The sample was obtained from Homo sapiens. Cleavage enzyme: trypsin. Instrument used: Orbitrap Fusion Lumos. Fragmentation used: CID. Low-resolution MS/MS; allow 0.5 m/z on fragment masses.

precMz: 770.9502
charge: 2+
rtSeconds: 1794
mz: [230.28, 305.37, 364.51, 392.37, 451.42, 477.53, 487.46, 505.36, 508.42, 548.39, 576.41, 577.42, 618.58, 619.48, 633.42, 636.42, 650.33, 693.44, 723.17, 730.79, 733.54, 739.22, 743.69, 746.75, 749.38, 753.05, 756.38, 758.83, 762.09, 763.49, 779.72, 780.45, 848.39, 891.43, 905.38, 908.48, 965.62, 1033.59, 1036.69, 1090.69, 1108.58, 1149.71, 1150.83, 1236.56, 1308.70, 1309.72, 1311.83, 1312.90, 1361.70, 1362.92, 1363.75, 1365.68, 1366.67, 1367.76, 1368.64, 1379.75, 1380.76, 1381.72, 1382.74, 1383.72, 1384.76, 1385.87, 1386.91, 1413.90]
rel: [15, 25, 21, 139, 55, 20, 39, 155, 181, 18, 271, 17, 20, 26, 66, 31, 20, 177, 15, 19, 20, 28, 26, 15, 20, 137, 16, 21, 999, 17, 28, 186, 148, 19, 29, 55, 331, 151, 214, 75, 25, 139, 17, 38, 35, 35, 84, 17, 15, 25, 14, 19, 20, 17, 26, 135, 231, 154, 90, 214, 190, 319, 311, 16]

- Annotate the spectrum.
  451.42 y1 +K(+304.21)
508.42 y2 +G
636.42 y3 +Q
693.44 y4 +G
780.45 y5 +S
908.48 y6 +Q
965.62 y7 +G
1036.69 y8 +A
1149.71 y9 +L
392.37 b1 +(+304.21)-S
505.36 b2 +L
576.41 b3 +A
633.42 b4 +G
848.39 b6 +QS
1033.59 b8 +GQ
1090.69 b9 +G
619.48 y3-NH3
487.46 b2-H2O
548.39 a3
762.09 prec-H2O++
577.42 b3 13C
1150.83 y9 13C

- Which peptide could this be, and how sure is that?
  (+304.21)-SLAGQSGQGK(+304.21) (99%)

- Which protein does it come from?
  Anion exchange protein 2 (SLC4A2, P04920), residues 884 to 893.

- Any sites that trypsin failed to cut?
  No site was missed.